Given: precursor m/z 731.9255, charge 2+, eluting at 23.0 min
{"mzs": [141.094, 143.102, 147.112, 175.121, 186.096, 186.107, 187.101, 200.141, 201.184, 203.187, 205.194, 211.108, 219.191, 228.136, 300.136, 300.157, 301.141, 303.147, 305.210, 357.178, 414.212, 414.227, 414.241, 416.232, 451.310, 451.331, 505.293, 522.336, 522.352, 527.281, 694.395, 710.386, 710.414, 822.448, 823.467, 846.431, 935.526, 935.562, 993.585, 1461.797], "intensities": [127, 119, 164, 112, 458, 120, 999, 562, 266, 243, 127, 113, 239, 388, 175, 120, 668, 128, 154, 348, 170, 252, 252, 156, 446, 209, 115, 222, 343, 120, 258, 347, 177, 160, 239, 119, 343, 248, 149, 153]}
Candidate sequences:
1. NIEIGIIGSDK(itraq8) (confidence 0.99)
PTMs: an iTRAQ 8-plex tag on K11
Formula: C57[13C]7H111N16[15N]O21
Calculated mass: 1461.8346 Da
Mass error: +1.3 ppm
Share of listed intensity explained: 30%
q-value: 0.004
Fragment annotation: a2 = 200.141 | b2-NH3 = 211.108 | b2 = 228.136 | EIG internal = 300.157 | cleaved tag = 305.210 | b3 = 357.178 | y1 = 451.310 | b5 = 527.281 | y4 = 710.386 | y5 = 823.467 | y7 = 993.585

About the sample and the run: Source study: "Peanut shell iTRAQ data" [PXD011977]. The sample was taken from Arachis hypogaea. Sample conditions: run type: fraction series; material: shell; extract: high-pH reversed-phase peptide fraction; itraq channels: mixed treatment conditions. For digestion, trypsin was used. Data were collected on TripleTOF 5600.